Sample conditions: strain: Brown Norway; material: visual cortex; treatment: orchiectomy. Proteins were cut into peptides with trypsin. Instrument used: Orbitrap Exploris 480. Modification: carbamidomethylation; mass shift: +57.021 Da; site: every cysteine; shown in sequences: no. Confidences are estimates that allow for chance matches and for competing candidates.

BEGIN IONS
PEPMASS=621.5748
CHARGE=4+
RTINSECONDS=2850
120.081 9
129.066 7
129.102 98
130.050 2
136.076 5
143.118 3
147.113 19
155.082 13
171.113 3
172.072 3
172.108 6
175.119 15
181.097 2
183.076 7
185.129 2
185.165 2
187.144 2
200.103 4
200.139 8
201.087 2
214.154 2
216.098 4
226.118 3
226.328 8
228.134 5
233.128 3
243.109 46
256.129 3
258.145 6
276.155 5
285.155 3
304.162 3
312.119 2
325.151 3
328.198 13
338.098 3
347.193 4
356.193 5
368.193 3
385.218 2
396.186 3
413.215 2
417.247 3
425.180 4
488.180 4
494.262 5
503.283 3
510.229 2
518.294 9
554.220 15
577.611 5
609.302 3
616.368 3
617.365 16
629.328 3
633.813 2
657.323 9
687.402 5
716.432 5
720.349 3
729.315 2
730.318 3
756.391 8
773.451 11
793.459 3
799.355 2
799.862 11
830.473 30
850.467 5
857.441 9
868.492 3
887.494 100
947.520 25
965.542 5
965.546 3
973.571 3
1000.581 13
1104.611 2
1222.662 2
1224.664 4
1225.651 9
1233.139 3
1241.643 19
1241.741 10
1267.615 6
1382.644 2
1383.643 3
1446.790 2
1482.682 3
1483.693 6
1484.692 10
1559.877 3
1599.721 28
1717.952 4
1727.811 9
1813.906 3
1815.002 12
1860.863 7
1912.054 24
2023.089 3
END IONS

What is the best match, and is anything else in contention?
QAENEPPSALKENKPYALNLEK [very strong]

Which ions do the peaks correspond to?
y1-H2O 129.102
Y immonium 136.076
y1 147.113
a2 172.108
b2-NH3 183.076
b2 200.103
y2-H2O 258.145
y2 276.155
b3-NH3 312.119
b4-H2O 425.180
y4 503.283
b5-H2O 554.220
y5 616.368
y6 687.402
y7 850.467
y8 947.520
y12 1446.790
y13 1559.877
y15 1717.952
y16 1815.002
y17 1912.054
y18-H2O 2023.089
Probable second peptide in the scan: AGNLGGGVVTIER (2+), giving b2 129.066, y1 175.119, b3 243.109, y2 304.162, b4 356.193, b5 413.215, y3 417.247, y4 518.294, y5 617.365, y6 716.432, y7 773.451, y8 830.473, y9 887.494, y10 1000.581